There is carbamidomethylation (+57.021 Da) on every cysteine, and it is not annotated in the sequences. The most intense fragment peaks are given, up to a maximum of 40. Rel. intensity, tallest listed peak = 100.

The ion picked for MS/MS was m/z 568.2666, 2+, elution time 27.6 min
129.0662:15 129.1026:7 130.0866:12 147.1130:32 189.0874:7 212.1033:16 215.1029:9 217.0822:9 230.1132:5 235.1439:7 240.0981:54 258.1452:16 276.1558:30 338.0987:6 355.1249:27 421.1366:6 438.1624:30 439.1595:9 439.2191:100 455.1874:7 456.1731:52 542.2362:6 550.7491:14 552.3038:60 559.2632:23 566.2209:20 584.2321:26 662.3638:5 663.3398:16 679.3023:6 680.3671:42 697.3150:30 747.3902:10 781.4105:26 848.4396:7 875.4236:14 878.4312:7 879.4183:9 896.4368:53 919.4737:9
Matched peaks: 129.1026: y1-18, 130.0866: y1-17, 147.1130: y1, 189.0874: internal-DT-28, 212.1033: a2, 217.0822: internal-DT, 230.1132: internal-TQ, 240.0981: b2, 258.1452: y2-18, 276.1558: y2, 338.0987: b3-17, 355.1249: b3, 438.1624: b4-18, 439.2191: y3, 456.1731: b4, 552.3038: y4, 559.2632: prec-18^2+, 566.2209: b5-18, 584.2321: b5, 663.3398: y5-17, 679.3023: b6-18, 680.3671: y5, 697.3150: b6, 781.4105: y6, 878.4312: y7-18, 879.4183: y7-17, 896.4368: y7
Sequences that fit:
  (pyro)-QQDTQIYEK - firm
Calculated mass: 1134.5193 Da
Share of listed intensity explained: 86%
Measured neutral mass: 1134.519 Da
Residues whose order the peaks leave open: Q1-Q2

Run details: Source organism: Homo sapiens. Tandem mass spectra were obtained by HCD.